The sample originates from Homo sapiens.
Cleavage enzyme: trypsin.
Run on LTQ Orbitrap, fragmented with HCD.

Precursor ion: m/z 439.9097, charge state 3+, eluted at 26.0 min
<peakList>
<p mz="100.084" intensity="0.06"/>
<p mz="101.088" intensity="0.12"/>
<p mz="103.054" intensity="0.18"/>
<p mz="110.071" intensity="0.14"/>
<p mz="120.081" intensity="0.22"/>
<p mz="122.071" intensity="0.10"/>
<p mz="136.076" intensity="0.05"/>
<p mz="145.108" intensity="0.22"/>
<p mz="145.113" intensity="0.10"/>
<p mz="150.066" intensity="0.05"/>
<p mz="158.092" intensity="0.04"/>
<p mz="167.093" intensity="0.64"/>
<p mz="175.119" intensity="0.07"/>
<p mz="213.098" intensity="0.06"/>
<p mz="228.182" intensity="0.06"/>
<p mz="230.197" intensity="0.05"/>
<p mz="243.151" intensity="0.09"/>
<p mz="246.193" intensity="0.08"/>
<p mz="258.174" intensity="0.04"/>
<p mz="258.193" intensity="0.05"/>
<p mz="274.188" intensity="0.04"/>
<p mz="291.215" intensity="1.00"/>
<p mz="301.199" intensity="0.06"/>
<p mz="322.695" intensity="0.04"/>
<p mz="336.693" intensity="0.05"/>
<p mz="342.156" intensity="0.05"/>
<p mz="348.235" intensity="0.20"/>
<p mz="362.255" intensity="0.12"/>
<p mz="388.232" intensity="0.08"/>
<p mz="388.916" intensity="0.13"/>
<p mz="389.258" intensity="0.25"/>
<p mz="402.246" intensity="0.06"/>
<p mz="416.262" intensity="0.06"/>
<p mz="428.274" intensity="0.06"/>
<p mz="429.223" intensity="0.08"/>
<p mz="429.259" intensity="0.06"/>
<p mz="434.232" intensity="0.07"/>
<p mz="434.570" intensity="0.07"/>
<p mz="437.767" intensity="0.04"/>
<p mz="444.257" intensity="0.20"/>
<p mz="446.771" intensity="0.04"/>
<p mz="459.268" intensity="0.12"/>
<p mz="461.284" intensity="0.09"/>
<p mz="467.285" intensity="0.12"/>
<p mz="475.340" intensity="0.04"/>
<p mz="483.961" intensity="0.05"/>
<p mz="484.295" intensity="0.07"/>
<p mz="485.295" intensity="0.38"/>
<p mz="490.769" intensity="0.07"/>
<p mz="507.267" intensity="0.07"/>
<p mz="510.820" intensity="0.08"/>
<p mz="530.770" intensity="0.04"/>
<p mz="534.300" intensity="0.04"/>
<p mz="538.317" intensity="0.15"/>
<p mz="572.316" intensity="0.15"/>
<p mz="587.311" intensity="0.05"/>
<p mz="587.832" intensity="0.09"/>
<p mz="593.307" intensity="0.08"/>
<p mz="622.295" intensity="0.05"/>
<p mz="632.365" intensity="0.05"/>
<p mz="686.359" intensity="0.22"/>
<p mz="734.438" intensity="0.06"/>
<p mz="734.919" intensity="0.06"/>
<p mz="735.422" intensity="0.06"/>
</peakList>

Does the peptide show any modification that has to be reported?
Yes - an iTRAQ 4-plex tag on the N-terminus, carbamidomethylation on H7 and an iTRAQ 4-plex tag on K8.

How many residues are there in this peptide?
It has 8 residues.

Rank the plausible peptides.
{"[iTRAQ4plex]-LGEQNFH[Carbamidomethyl]K[iTRAQ4plex]": "very likely, 90%"}

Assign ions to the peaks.
291.215 = y1, 485.295 = y2, 145.108 = cleaved tag, 686.359 = b5, 120.081 = F immonium, 444.257 = b3, 572.316 = b4, 110.071 = H immonium, 467.285 = y2-H2O, 243.151 = y2²⁺, 429.223 = y5-NH3²⁺, 434.570 = precursor-NH3³⁺ M+1, 434.232 = precursor-NH3³⁺, 416.262 = a3, 230.197 = a1, 632.365 = y3, 258.193 = b1, 274.188 = y1-NH3, 530.770 = y7²⁺

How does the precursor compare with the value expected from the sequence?
Using the theoretical m/z of 439.9100, one obtains an error of -0.6 ppm.